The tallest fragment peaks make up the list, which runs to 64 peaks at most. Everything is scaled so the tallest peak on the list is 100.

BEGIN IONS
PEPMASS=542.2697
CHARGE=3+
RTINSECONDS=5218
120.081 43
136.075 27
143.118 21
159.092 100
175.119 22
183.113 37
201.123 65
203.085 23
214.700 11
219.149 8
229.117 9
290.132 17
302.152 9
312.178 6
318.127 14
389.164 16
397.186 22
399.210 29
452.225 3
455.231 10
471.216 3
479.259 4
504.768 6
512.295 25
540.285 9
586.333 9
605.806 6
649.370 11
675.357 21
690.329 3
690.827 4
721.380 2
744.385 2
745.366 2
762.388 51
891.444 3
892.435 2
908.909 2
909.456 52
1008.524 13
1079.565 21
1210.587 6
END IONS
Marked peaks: y1 = 175.119 | y2 = 312.178 | y3 = 399.210 | y4 = 512.295 | y5 = 675.357 | y6 = 762.388 | y7 = 909.456 | y7^2 = 455.231 | y8 = 1008.524 | y8^2 = 504.768 | y9 = 1079.565 | y9^2 = 540.285 | y10^2 = 605.806 | b2 = 229.117 | y6-H2O = 744.385 | y6-NH3 = 745.366 | y7-H2O = 891.444 | y7-NH3 = 892.435 | y11-NH3^2 = 690.329 | b3-H2O = 397.186 | a2 = 201.123 | internal MA = 203.085 | internal WM-CO = 290.132 | internal MAV = 302.152 | internal WM = 318.127 | internal WMA = 389.164 | imm. F = 120.081 | imm. Y = 136.075 | imm. W = 159.092 | y11-NH3^2 isotope = 690.827
Best candidate: EVWMAVFSYLSHR (99%)
Precursor error: +0.3 ppm
Bonds covered: 11 of 12
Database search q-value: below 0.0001
Species: Mus musculus
Order not shown by the fragments: E1-V2

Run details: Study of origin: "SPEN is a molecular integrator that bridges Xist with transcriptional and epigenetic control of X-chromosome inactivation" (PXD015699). The sample was prepared from Mus musculus. Experimental condition: material: nuclear extract; extract: GFP-trap immunoprecipitate. enzyme=trypsin. These are HCD spectra acquired on Q Exactive HF-X.